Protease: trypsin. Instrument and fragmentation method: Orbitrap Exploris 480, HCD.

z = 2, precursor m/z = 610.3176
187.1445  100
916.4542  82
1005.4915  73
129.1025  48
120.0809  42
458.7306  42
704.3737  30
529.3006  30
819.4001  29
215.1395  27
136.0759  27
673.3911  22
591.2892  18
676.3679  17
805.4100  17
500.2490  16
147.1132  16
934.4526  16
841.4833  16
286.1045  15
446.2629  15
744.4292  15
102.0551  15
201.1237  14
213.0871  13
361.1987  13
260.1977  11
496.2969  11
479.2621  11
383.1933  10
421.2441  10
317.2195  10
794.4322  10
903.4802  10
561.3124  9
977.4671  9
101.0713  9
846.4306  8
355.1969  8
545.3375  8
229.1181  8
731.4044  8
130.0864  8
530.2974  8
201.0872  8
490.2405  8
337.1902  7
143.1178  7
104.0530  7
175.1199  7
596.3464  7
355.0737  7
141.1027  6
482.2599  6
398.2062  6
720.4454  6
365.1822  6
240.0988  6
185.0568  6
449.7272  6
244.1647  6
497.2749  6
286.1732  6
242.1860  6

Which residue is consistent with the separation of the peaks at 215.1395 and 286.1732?
The gap amounts to 71.0337; the matching residue is alanine (A) at residue mass 71.0371.

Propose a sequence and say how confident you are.
TIAEEFPDGLK
Probability correct: 99%
Alternatives: none in contention

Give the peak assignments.
immonium E	102.0551
immonium F	120.0809
y(1)-H2O	129.1025
y(1)-NH3	130.0864
y(1)	147.1132
a(2)	187.1445
internal AE	201.0872
internal PD	213.0871
b(2)	215.1395
y(2)-H2O	242.1860
y(2)	260.1977
b(3)	286.1732
y(3)	317.2195
internal PDGL	383.1933
y(5)	529.3006
y(6)	676.3679
y(7)	805.4100
y(8)	934.4526
y(9)	1005.4915
Likely interfering peptide: DSTPDLTEWR (2+), giving y(1) 175.1199, y(2) 361.1987, y(3) 490.2405, y(4) 591.2892, y(5) 704.3737, y(6) 819.4001, y(7) 916.4542